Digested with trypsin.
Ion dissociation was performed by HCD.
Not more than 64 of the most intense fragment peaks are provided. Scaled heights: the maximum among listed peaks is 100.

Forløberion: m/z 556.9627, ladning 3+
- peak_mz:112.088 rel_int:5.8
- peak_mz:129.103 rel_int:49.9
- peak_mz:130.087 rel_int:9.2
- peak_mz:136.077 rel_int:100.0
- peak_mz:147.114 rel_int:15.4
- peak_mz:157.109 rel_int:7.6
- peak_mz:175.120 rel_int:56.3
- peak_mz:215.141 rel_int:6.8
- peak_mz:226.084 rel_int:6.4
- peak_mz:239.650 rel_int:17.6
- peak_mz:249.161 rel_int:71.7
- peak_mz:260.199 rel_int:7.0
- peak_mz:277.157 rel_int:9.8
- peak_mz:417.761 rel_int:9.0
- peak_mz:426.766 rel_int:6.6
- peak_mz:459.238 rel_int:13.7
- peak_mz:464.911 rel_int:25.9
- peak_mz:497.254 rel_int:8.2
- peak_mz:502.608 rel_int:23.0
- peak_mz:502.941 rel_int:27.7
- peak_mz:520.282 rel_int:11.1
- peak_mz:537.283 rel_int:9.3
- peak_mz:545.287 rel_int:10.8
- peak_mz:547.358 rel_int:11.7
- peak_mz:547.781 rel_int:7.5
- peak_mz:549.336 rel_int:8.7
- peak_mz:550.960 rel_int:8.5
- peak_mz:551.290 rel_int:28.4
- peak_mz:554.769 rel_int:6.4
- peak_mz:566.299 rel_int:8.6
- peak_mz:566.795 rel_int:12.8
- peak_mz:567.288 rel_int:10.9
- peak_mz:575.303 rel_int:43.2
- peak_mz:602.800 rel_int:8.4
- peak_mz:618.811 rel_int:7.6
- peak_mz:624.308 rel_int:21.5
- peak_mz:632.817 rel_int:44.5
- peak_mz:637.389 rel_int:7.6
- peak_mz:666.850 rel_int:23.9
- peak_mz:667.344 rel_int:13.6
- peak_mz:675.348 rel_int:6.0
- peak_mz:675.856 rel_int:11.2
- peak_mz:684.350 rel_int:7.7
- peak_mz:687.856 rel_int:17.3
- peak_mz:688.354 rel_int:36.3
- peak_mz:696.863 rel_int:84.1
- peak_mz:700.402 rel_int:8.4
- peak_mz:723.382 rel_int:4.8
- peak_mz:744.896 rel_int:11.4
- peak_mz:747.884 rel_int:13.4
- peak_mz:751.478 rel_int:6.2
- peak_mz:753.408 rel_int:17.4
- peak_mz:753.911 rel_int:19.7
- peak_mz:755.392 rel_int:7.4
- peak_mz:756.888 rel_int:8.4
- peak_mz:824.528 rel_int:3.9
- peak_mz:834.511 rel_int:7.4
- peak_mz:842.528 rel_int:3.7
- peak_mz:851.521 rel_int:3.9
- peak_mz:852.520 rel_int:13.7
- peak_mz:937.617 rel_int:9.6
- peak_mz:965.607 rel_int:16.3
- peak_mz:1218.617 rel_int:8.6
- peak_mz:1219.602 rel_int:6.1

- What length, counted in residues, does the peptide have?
  Number of residues: 12.

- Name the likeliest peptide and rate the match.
  YLKDWAREEFRR, probability 0.99

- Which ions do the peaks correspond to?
  112.088 (immonium R-17) | 136.077 (immonium Y) | 157.109 (y1-18) | 175.120 (y1) | 239.650 (y3^2) | 249.161 (a2) | 277.157 (b2) | 464.911 (y10^3) | 502.608 (y11^3) | 502.941 (y11^3 M+1) | 520.282 (b4) | 550.960 (p-18^3) | 551.290 (p-17^3) | 566.299 (y8-18^2) | 566.795 (y8-17^2) | 575.303 (y8^2) | 624.308 (y9-17^2) | 632.817 (y9^2) | 687.856 (y10-18^2) | 688.354 (b5-18) | 696.863 (y10^2) | 744.896 (y11-17^2) | 747.884 (b11^2) | 753.408 (y11^2) | 753.911 (y11^2 M+1)